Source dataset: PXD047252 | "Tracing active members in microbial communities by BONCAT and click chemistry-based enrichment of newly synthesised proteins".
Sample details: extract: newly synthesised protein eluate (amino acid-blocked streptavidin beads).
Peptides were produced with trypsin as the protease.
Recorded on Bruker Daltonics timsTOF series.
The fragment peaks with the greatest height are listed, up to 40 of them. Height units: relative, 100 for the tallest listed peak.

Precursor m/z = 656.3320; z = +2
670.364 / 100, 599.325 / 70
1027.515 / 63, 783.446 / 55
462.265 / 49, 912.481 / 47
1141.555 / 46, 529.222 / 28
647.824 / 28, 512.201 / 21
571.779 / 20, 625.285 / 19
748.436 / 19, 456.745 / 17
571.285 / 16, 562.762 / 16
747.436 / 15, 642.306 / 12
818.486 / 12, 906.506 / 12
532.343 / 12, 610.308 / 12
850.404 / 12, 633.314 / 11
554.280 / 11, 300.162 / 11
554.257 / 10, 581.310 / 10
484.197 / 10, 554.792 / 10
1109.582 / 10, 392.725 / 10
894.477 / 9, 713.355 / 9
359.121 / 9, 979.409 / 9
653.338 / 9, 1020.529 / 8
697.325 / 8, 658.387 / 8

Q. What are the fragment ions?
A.
* 462.265 = y4
* 599.325 = y5
* 670.364 = y6
* 783.446 = y7
* 912.481 = y8
* 456.745 = y8++
* 1027.515 = y9
* 1141.555 = y10
* 571.285 = y10++
* 529.222 = b5
* 642.306 = b6
* 713.355 = b7
* 850.404 = b8
* 581.310 = y5-H2O
* 653.338 = y6-NH3
* 894.477 = y8-H2O
* 562.762 = y10-NH3++
* 512.201 = b5-NH3
* 625.285 = b6-NH3
* 647.824 = precursor-NH3++
* 359.121 = int(NDE)

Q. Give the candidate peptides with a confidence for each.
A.
- GLNDELAHSSIR: 99%

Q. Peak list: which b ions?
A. b5, b6, b7 and b8.

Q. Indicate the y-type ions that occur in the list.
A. y4, y5, y6, y7, y8, y9 and y10.